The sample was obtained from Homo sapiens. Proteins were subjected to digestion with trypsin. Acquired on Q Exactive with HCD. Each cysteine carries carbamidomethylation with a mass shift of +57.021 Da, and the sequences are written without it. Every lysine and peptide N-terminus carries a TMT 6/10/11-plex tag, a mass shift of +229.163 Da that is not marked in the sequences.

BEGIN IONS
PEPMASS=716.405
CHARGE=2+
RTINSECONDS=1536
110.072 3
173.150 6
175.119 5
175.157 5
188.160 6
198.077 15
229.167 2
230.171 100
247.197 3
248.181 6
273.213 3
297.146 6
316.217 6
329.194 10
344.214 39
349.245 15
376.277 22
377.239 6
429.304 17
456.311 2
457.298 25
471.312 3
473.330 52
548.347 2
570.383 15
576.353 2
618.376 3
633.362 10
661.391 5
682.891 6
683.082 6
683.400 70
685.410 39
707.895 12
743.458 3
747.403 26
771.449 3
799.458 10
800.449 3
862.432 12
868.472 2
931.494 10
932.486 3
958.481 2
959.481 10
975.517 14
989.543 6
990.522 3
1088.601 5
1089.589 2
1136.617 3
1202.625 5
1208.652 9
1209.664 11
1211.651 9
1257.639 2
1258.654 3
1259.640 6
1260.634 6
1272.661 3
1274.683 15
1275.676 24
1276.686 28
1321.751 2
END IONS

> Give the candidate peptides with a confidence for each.
NILDNCPK (confident, 99%)

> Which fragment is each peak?
- 230.171: tag ion
- 316.217: a1
- 344.214: b1
- 376.277: y1
- 429.304: a2
- 457.298: b2
- 473.330: y2
- 570.383: b3
- 633.362: y3
- 685.410: b4
- 707.895: prec-NH3^2
- 747.403: y4
- 799.458: b5
- 862.432: y5
- 931.494: a6
- 958.481: y6-NH3
- 959.481: b6
- 975.517: y6
- 1088.601: y7

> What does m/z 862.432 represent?
m/z 862.432 is identified as y5, representing the last 5 residues (DNCPK), charge 1+.

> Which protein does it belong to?
Thrombospondin-4 (THBS4, P35443), residues 577 to 584.

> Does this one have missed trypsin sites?
Missed cleavages: none.